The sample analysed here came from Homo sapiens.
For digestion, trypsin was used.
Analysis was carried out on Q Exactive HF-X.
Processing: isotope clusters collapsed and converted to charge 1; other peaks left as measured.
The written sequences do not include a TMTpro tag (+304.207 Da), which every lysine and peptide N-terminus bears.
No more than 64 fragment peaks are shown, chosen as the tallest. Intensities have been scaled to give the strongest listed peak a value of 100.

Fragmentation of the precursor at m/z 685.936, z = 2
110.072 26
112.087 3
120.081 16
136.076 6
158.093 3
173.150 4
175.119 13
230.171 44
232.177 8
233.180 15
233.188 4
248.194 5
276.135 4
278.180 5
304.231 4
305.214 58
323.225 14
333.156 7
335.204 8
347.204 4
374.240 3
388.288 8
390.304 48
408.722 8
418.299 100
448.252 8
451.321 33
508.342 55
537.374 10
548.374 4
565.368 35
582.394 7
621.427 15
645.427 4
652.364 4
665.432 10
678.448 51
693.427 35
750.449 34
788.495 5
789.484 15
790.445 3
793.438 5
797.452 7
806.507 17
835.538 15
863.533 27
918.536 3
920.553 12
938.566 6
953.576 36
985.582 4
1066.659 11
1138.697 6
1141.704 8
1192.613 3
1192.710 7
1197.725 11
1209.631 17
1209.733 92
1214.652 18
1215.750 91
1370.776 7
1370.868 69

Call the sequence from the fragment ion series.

The neutral mass calculated from the precursor m/z 685.936 and charge 2+ is 1369.857 Da.

Starting from water plus a proton (19.018), the y series reads from the C-terminus:
y1 451.321: +432.303 = K(+304.21)
y2 508.342: +57.021 = G
y3 621.427: +113.085 = L/I
y4 678.448: +57.021 = G
y5 806.507: +128.059 = Q
y6 953.576: +147.069 = F
From: last y ion; to: whole peptide (MH+); difference: 417.29 = L/I with the terminal +304.21

The b series goes from the N-terminus, and its starting value is a proton (1.007):
b1 418.299: +417.292 = L/I with the terminal +304.21
b2 565.368: +147.069 = F
b3 693.427: +128.059 = Q
b4 750.449: +57.022 = G
b5 863.533: +113.084 = L/I
b6 920.553: +57.020 = G
Last b ion to MH+ minus water: 432.30 = K(+304.21)

Sequence matched: LFQGLGK (theoretical mass 1369.858 Da). Caveat: nothing in these steps tells L from I.

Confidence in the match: 99%
Fragment annotation:
m/z 120.081: Imm-F
m/z 276.135: int. FQ
m/z 305.214: tag ion
m/z 333.156: int. FQG
m/z 390.304: a(1)
m/z 418.299: b(1)
m/z 451.321: y(1)
m/z 508.342: y(2)
m/z 537.374: a(2)
m/z 565.368: b(2)
m/z 621.427: y(3)
m/z 665.432: a(3)
m/z 678.448: y(4)
m/z 693.427: b(3)
m/z 750.449: b(4)
m/z 789.484: y(5)-NH3
m/z 806.507: y(5)
m/z 835.538: a(5)
m/z 863.533: b(5)
m/z 920.553: b(6)
m/z 953.576: y(6)
m/z 1370.868: precursor